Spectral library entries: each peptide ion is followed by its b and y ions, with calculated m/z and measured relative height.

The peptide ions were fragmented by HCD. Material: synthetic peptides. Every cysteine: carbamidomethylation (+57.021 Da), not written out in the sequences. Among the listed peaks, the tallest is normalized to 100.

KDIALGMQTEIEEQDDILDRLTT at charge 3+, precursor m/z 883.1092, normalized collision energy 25
120.066,45 "y1"
221.113,60 "y2"
357.213,34 "b3"
428.250,24 "b4"
490.298,21 "y4"
541.334,89 "b5"
544.276,44 "b10^2+"
598.356,22 "b6"
600.818,23 "b11^2+"
605.325,77 "y5"
665.340,18 "b12^2+"
718.409,100 "y6"
729.396,44 "b7"
729.861,17 "b13^2+"
793.890,15 "b14^2+"
831.493,14 "y7"
857.455,37 "b8"
908.917,45 "b16^2+"
946.520,36 "y8"
958.503,24 "b9"
965.459,27 "b17^2+"
1061.547,54 "y9"
1087.545,65 "b10"
1157.565,50 "b20^2+"
1189.606,31 "y10"
1200.629,44 "b11"
1214.107,85 "b21^2+"
1264.631,19 "b22^2+"
1329.672,35 "b12"

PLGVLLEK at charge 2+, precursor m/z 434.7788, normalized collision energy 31
147.113,21 "y1"
211.144,25 "b2"
268.166,11 "b3"
276.155,18 "y2"
367.234,14 "b4"
389.239,19 "y3"
480.318,10 "b5"
502.324,15 "y4"
593.402,4 "b6"
601.392,5 "y5"
658.413,100 "y6"
771.497,61 "y7"

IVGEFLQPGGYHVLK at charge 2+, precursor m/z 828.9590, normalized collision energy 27
147.113,9 "y1"
213.160,17 "b2"
399.224,13 "b4"
546.292,11 "b5"
659.376,5 "b6"
659.388,5 "y5"
722.883,14 "y13^2+"
772.417,7 "y14^2+"
773.430,6 "y7"
787.435,13 "b7"
870.483,100 "y8"
998.531,11 "b10"
998.542,11 "y9"
1111.626,16 "y10"
1258.694,10 "y11"
1387.737,4 "y12"
1397.721,5 "b13"
1444.758,18 "y13"